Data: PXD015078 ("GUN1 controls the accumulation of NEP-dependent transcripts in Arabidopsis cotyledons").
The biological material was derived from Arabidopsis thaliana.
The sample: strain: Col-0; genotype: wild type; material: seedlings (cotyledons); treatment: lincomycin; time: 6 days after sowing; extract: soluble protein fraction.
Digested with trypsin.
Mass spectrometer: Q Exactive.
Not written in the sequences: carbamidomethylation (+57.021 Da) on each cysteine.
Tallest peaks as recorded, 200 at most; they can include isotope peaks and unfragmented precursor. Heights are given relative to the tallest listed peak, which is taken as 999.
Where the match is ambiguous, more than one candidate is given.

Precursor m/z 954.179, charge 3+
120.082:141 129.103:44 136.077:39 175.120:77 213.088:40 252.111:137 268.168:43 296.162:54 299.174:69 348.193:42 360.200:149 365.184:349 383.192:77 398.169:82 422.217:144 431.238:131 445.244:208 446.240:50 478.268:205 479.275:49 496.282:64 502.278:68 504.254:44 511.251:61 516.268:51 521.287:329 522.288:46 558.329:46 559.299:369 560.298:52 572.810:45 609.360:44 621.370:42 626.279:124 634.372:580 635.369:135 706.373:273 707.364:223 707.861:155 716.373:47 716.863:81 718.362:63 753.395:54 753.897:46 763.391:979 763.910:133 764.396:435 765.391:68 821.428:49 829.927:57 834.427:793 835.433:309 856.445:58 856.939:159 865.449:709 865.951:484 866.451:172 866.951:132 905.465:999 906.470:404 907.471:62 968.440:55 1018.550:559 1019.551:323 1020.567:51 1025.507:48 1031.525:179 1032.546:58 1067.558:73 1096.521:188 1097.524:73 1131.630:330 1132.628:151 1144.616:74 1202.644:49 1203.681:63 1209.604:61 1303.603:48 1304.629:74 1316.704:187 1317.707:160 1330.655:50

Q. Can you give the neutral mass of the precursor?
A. In daltons, 2859.515, from (m/z − 1.00728) × 3.

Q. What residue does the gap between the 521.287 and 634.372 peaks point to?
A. For a gap of 113.085, the match is leucine or isoleucine (L/I), with residue mass 113.084.

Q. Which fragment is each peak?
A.
175.120: y1
360.200: y3
431.238: y4
502.278: y5
559.299: y6
706.373: y7
763.391: y8
834.427: y9
905.465: y10
1018.550: y11
1131.630: y12
1316.704: y14
252.111: b2
422.217: b4
521.287: b5
634.372: b6
1031.525: b10
516.268: b10^2+
1144.616: b11
572.810: b11^2+
716.373: b14^2+
829.927: b16^2+
865.449: b17^2+
504.254: b5-17
707.364: b14-18^2+
763.910: b15-18^2+
821.428: b16-17^2+
856.445: b17-18^2+
856.939: b17-17^2+
213.088: internal PD
299.174: internal ANI
398.169: internal PDAN
511.251: internal PDANI
626.279: internal PDANID
120.082: F immonium
522.288: b5 M+1
560.298: y6 M+1
707.861: b14-18^2+ M+1
764.396: y8 M+1
835.433: y9 M+1
865.951: b17^2+ M+1
866.451: b17^2+ M+2
866.951: b17^2+ M+3
906.470: y10 M+1
907.471: y10 M+2
1019.551: y11 M+1
1132.628: y12 M+1
1317.707: y14 M+1

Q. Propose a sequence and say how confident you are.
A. NHGLVLPDANIDATLNALLAAGFGAAGQR (confident, 99%)

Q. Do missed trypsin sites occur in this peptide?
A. Zero missed sites.

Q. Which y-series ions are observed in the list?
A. y1, y3, y4, y5, y6, y7, y8, y9, y10, y11, y12 and y14.

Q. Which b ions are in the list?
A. b2, b4, b5, b6, b10, b11, b14, b16 and b17.

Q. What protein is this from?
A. Methylmalonate-semialdehyde dehydrogenase [acylating], mitochondrial (ALDH6B2, Q0WM29), residues 362 to 390 (not unique: other genes encoding it, 2).